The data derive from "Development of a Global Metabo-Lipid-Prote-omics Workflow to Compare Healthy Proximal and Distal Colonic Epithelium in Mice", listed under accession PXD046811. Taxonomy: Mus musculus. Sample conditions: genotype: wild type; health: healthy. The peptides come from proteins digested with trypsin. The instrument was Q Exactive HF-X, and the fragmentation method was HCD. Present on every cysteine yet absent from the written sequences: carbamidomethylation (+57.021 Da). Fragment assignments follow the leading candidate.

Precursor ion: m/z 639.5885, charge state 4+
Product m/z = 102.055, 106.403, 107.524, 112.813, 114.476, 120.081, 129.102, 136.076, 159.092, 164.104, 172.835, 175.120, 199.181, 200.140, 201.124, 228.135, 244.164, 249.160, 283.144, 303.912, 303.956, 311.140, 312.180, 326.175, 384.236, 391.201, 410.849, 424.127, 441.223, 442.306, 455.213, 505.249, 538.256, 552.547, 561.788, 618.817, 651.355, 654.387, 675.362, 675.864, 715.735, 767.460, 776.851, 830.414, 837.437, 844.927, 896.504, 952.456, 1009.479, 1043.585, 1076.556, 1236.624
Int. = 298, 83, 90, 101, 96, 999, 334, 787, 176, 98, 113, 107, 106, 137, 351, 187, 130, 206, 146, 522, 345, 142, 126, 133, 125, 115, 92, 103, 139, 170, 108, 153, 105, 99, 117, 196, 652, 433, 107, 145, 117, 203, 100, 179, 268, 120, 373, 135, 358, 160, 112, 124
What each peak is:
175.120 → y1
312.180 → y2
441.223 → y3
651.355 → y5
837.437 → y6
952.456 → y7
1009.479 → y8
505.249 → y8++
561.788 → y9++
1236.624 → y10
618.817 → y10++
675.362 → y11++
830.414 → y13++
442.306 → b4
654.387 → b6
767.460 → b7
384.236 → b7++
896.504 → b8
1043.585 → b9
200.140 → internal IN-CO
201.124 → internal VT
228.135 → internal IN
283.144 → internal FY-CO
311.140 → internal FY
326.175 → internal LPD
391.201 → internal YIN
455.213 → internal PDLE
102.055 → immonium E
120.081 → immonium F
136.076 → immonium Y
159.092 → immonium W
675.864 → y11++ isotope
Best hit: KVTLPDLEFYINLGDWPLEHR (confidence 0.99)
Molecular formula: C120H179N29O33
Backbone bonds with an ion: 15 of 20
Precursor neutral mass: 2554.325 Da